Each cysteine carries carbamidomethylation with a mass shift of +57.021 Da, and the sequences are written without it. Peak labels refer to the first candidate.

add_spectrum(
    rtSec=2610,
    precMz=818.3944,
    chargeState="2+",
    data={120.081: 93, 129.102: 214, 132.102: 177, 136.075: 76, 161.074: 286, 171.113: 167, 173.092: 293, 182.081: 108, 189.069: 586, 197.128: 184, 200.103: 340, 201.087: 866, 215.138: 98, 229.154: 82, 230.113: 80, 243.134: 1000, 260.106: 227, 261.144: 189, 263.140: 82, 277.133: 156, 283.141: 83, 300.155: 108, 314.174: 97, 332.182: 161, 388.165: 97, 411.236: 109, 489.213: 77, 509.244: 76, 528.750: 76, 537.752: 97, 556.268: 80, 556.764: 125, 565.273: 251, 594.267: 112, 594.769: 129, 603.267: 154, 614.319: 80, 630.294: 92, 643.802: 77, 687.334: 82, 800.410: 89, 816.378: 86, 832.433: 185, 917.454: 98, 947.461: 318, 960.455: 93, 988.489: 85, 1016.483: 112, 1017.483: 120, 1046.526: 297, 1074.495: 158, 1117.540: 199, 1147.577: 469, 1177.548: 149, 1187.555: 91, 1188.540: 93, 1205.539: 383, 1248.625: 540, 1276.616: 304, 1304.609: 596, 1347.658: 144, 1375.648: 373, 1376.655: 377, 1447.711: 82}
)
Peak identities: 243.134 (y2-H2O); 201.087 (internal AE); 1304.609 (b12); 189.069 (b2); 1248.625 (y11); 1147.577 (y10); 1205.539 (b11); 1376.655 (b13 isotope); 1375.648 (b13); 200.103 (internal AQ); 947.461 (y8); 1276.616 (a12); 1046.526 (y9); 173.092 (internal AE-CO); 161.074 (a2); 260.106 (b3); 261.144 (y2); 832.433 (y7); 132.102 (y1); 171.113 (internal VA); 332.182 (y3); 1074.495 (b10); 603.267 (b11++); 1177.548 (a11); 1347.658 (a13); 594.769 (b11-H2O++ isotope); 594.267 (b11-H2O++); 300.155 (internal VAE); 388.165 (b4); 537.752 (b10++); 314.174 (y3-H2O); 960.455 (b9); 1447.711 (y13); 230.113 (internal QT); 643.802 (b12-H2O++); 489.213 (b5); 528.750 (b10-H2O++)
Possible identities:
1. GMAQTTVDRNMVAEL: confident
Mods: none | Chemical formula: C66H114N20O24S2 | Explained intensity: 76% | Cleavages seen: 13 of 14 | Protein match: Sphingosine-1-phosphate lyase 1 (SGPL1, O95470) | Position in protein: 527-541 | Species: Homo sapiens | Stretches of unproven order: G1-M2

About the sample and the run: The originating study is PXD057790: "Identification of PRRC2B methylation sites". Origin (species): Homo sapiens. Conditions of this sample: strain: HEK 293T; extract: chymotrypsin digest. The protein sample was treated with chymotrypsin for digestion. Instrument = Q Exactive; fragmentation = HCD.